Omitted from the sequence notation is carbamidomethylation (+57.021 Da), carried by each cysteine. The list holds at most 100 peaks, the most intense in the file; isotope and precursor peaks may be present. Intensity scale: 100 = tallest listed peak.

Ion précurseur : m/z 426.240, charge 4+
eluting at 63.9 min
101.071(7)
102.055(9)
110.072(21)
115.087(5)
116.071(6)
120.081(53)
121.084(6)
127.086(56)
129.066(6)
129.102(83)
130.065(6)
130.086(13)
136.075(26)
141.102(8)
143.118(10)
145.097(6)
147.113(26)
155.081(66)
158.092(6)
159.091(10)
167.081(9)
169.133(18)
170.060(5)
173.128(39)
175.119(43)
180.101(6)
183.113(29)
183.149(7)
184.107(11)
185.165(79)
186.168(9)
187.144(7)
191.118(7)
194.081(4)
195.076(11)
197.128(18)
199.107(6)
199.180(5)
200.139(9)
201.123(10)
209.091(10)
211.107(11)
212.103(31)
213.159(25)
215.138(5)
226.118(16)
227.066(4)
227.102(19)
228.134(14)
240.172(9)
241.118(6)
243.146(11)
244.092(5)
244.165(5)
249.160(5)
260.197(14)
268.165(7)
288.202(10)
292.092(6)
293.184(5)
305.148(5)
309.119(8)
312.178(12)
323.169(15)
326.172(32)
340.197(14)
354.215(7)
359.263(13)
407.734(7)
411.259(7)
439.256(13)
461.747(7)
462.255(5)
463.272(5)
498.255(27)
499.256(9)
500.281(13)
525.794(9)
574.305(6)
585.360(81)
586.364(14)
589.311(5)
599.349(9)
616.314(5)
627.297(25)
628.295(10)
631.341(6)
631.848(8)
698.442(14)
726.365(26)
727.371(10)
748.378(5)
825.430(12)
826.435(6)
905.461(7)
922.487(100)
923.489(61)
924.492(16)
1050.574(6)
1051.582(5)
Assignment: IVLN(deam)PNKPVVEWHR
Chance of being right: 90%
Competing matches: IVLNPN(deam)KPVVEWHR - 5%
Mods: deamidation on N4 | Share of listed intensity explained: 40% | Cleavages seen: 10 of 13 | Protein: ADP-dependent glucokinase (ADPGK, Q9BRR6) | Protein's organism: Homo sapiens | Observed mass: 1700.931 Da
Ions assigned under the best match: imm E at 102.055; imm H at 110.072; y1-NH3 at 158.092; imm W at 159.091; y1 at 175.119; a2 at 185.165; a2 isotope at 186.168; b2 at 213.159; y3-NH3 2+ at 241.118; y4-H2O 2+ at 305.148; y2 at 312.178; LN(deam)P internal at 326.172; PNK internal at 340.197; b8 2+ at 439.256; y7 2+ at 461.747; y3 at 498.255; y3 isotope at 499.256; y8 2+ at 525.794; y9-NH3 2+ at 574.305; y4 at 627.297; y4 isotope at 628.295; y10 2+ at 631.341; y10 2+ isotope at 631.848; y5 at 726.365; y5 isotope at 727.371; PVVEWH internal at 748.378; y6 at 825.430; y6 isotope at 826.435; y7-NH3 at 905.461; y7 at 922.487; y7 isotope at 923.489; y7 2nd isotope at 924.492; y8 at 1050.574; y8 isotope at 1051.582

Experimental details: Sample origin: Homo sapiens. Proteome study of primary human endothelial cells and fibroblasts activated with interleukin 1-beta, fractionated into secreted, cytoplasmic and nuclear proteins to define cell type-specific inflammatory signatures. This dataset holds the cytoplasmic fraction of stimulated dermal fibroblasts only. Experimental condition: material: primary fibroblasts; treatment: interleukin 1-beta; extract: cytoplasmic fraction; method: Q Exactive, data-dependent, label-free. Peptides were generated by digestion with trypsin. The experiment used HCD for fragmentation.